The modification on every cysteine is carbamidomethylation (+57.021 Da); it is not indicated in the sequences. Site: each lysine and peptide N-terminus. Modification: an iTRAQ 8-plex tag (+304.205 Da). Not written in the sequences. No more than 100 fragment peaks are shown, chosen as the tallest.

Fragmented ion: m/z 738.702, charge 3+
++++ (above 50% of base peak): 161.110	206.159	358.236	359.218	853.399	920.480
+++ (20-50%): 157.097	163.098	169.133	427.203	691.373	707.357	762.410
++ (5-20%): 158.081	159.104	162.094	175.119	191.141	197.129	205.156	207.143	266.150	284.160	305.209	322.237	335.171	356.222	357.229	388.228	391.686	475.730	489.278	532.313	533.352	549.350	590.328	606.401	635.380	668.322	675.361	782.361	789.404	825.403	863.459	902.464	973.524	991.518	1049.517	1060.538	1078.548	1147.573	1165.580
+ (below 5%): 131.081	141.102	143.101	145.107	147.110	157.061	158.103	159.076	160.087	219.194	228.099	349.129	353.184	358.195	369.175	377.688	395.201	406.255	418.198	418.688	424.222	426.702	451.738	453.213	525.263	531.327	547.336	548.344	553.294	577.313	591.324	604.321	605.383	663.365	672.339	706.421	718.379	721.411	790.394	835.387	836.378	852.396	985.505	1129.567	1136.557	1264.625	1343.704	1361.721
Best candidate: TM[Oxidation]DNAPVSSAGTATTTAAAR
Reliability: 99%
Runners-up: -
PTMs: oxidation on M2
Elemental formula: C82[13C]7H152N27[15N]O35S
Intensity explained: 37%
Bond coverage: 16 of 19
Protein's organism: Phaeodactylum tricornutum
Residues the ladder does not order: P6-V7
Peak annotations:
y1: 175.119
y4: 388.228
y5: 489.278
y6: 590.328
y7: 691.373
y8: 762.410
y9: 863.459
y10: 920.480
y11: 991.518
y12: 1078.548
y13: 1165.580
b1: 406.255
b2: 553.294
b3: 668.322
b4: 782.361
b5: 853.399
b7: 1049.517
b8: 1136.557
y10-18: 902.464
y10-18^2: 451.738
y12-18: 1060.538
y13-18: 1147.573
y15-18: 1343.704
b3-64: 604.321
b5-64: 789.404
b5-18: 835.387
b5-17: 836.378
a5: 825.403
internal PVS-18: 266.150
internal PVS: 284.160

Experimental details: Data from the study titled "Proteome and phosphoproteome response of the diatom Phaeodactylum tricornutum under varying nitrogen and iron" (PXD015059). Taxonomy: Phaeodactylum tricornutum. Experimental condition: material: cells. The protease used was trypsin. The instrument in this experiment was LTQ Orbitrap Velos.